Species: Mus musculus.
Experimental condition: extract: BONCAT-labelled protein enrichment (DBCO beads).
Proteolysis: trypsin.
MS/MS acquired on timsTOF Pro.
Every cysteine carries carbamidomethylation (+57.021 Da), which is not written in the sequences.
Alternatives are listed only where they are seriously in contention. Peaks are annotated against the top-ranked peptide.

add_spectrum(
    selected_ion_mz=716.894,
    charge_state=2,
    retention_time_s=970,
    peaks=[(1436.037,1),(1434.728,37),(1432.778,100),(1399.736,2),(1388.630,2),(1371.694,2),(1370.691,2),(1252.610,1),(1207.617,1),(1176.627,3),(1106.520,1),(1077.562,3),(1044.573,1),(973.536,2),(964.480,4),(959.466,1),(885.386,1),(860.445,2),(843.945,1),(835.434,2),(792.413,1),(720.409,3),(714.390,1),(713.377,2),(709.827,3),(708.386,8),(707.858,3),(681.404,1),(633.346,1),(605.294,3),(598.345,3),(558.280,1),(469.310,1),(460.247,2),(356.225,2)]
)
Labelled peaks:
  356.225 b3+
  460.247 y4+
  469.310 b4+
  598.345 b5+
  708.386 parent-NH3++
  713.377 b6+
  720.409 y6+
  835.434 y7+
  860.445 b7+
  964.480 y8+
  973.536 b8+
  1044.573 b9+
  1077.562 y9+
  1176.627 y10+
  1432.778 parent+
Suggested sequence: KQVIEDFIAQNK (prob. 99%)
PTMs: none; Elemental formula: C64H105N17O20; Calculated mass: 1431.7722 Da; Share of listed intensity explained: 67%; Source protein: DnaJ homolog subfamily C member 16 (Dnajc16, Q80TN4); Protein positions: 345-356; Stretches of unproven order: K1-Q2, Q10-K12